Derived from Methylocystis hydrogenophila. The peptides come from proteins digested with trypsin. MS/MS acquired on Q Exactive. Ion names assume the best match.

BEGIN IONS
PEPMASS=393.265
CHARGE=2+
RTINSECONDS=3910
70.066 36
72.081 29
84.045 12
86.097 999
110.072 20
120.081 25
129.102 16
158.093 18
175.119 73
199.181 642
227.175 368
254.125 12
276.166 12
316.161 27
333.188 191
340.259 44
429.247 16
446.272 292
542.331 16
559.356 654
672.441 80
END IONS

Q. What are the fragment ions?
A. 175.119 is y1, 276.166 is y2, 333.188 is y3, 446.272 is y4, 559.356 is y5, 672.441 is y6, 227.175 is b2, 340.259 is b3, 158.093 is y1-17, 316.161 is y3-17, 429.247 is y4-17, 542.331 is y5-17, 199.181 is a2, 86.097 is Imm-L/I

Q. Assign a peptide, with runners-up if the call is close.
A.
1. LLLLGTR: 0.99

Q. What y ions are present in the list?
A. y1, y2, y3, y4, y5 and y6.

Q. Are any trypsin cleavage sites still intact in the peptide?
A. No site was missed.

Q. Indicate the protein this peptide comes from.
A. N-acetyltransferase (F7D13_13945, A0ABX6EM71, Methylocystis rosea), residues 307 to 313 (not unique: other genes encoding it, 1).